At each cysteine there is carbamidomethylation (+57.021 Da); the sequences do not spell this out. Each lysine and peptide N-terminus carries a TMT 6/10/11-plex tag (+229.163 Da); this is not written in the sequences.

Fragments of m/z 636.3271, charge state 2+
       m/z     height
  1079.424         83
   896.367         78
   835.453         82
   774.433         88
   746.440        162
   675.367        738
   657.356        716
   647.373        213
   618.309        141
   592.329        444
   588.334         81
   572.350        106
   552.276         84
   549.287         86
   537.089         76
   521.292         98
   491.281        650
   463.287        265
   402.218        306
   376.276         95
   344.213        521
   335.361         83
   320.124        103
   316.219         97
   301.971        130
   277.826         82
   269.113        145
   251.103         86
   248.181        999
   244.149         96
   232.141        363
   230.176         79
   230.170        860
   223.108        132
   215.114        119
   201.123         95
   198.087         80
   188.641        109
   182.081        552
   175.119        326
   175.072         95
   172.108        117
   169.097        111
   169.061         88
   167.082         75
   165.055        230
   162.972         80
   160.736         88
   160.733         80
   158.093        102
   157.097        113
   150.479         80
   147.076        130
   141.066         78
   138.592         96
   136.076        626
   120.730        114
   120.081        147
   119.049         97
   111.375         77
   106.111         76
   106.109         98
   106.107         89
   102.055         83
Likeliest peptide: NFPSVAASSY (almost certain, 99%)
Modified residues: only the fixed ones
Monoisotopic mass: 1270.6397 Da
Precursor error: -0.0 ppm
Share of listed intensity explained: 47%
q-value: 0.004
Neutral mass: 1270.640 Da
Peptide ends: one end was not made by the enzyme
Fragment matches:
ion	m/z
imm(F)	120.081
imm(Y)	136.076
y1	182.081
intact tag	230.170
y2-H2O	251.103
y2	269.113
a1	316.219
b1	344.213
a2	463.287
b2	491.281
b3	588.334
a4	647.373
b4-H2O	657.356
b4	675.367
a5	746.440
b5	774.433

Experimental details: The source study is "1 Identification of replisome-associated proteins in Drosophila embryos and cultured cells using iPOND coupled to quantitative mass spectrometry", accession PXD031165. Origin (species): Drosophila melanogaster. The sample: material: whole embryos; time: 3-5 h after egg laying (post-MZT); extract: iPOND streptavidin pull-down of EdU-labelled nascent chromatin; multiplexed conditions: EdU pulse and thymidine chase replicates. The proteins underwent trypsin digestion. The fragmentation method was HCD.